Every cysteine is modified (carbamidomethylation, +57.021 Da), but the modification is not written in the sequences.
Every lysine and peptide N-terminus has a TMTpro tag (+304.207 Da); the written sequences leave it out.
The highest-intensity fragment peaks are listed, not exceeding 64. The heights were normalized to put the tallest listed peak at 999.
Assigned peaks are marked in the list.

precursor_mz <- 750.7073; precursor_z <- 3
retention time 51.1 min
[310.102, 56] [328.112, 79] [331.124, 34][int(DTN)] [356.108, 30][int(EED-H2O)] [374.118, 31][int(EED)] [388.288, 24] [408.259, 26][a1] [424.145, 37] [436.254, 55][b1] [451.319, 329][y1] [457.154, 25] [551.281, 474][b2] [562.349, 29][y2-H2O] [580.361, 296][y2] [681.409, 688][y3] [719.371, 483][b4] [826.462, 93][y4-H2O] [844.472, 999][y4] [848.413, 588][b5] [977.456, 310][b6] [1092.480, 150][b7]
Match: MDPAEEDTNVYTEK (0.99)
Formula: C84[13C]14H154N18[15N]4O35S
Theoretical neutral mass: 2249.1019 Da
Explained intensity: 95%
Bond coverage: 10 of 13
Order not shown by the fragments: P3-A4, T8-V10

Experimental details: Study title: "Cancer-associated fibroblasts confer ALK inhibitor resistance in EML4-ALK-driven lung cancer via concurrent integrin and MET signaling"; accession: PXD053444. Organism(s): Homo sapiens. Sample details: run type: fraction series; extract: whole proteome (no phospho-enrichment); tmt channels: vehicle (DMSO) or ALK inhibitor (AL1), monoculture or coculture with fibroblasts, 4 replicates each; fraction: 04. Protease used: trypsin. Instrument: Q Exactive.